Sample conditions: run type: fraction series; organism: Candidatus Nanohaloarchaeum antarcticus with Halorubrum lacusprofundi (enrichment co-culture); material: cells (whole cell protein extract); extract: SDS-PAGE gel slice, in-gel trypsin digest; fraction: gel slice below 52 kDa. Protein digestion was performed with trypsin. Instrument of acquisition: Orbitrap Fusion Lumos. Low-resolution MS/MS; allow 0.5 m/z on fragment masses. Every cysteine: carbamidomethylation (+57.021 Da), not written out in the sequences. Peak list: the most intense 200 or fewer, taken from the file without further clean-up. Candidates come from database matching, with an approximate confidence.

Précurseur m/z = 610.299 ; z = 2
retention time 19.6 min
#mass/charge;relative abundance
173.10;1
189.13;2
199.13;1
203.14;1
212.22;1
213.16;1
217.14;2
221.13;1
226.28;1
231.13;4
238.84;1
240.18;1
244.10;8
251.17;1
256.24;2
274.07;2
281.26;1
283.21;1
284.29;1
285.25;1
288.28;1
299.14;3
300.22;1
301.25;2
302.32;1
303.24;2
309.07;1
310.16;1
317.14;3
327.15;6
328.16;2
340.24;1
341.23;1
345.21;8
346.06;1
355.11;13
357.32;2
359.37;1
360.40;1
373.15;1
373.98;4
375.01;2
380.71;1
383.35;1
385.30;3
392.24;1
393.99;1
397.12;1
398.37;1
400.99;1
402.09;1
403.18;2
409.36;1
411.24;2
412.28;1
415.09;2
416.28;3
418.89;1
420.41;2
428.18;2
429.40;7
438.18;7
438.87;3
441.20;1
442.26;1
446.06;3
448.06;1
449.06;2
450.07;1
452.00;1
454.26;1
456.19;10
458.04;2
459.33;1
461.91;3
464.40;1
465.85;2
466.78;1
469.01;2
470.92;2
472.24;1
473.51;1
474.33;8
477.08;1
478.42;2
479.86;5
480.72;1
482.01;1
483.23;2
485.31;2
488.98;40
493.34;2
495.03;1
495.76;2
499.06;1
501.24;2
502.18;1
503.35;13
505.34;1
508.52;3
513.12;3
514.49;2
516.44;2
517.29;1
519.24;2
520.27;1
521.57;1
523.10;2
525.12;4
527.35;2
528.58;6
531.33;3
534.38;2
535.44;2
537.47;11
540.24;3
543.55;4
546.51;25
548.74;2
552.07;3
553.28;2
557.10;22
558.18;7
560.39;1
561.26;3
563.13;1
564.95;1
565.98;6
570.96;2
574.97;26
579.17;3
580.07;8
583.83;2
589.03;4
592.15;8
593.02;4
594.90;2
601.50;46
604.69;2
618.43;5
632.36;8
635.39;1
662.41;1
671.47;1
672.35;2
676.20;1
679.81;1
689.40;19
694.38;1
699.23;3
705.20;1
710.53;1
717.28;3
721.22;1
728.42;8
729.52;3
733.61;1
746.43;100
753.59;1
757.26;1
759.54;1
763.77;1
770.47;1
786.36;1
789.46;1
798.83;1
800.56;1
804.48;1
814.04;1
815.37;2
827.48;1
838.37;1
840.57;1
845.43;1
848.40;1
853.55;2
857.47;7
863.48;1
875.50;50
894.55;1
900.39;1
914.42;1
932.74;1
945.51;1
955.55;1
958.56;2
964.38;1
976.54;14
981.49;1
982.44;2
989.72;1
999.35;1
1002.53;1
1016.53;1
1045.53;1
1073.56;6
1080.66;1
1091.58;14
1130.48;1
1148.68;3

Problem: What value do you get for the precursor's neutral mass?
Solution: The calculation (m/z − 1.00728) × 2 returns 1218.583 Da.

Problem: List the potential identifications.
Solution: AGDTEGGESLRK, probability 0.99

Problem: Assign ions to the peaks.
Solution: b3 (244.10), y2 (303.24), a4 (317.14), b4-H2O (327.15), b4 (345.21), y3 (416.28), b5-H2O (456.19), b5 (474.33), y4-H2O (485.31), y9++ (488.98), y4 (503.35), b6-H2O (513.12), b6 (531.33), b11++ or y10-H2O++ (537.47), y10++ (546.51), y11++ (574.97), p-H2O++ (601.50), y5 (632.36), y6 (689.40), b8-H2O (699.23), b8 (717.28), y7-H2O (728.42), y7-H2O isotope (729.52), y7 (746.43), y8-H2O (857.47), y8 (875.50), y9-H2O (958.56), y9 (976.54), y10 (1091.58)

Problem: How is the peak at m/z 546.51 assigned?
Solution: m/z: 546.51 | Ion: y10++ | Description: the last 10 residues (DTEGGESLRK), charge 2+

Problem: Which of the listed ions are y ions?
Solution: y2, y3, y4, y5, y6, y7, y8, y9, y10 and y11.

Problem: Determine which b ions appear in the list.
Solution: b3, b4, b5, b6 and b8.

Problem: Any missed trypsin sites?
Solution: The peptide has 1, after R11.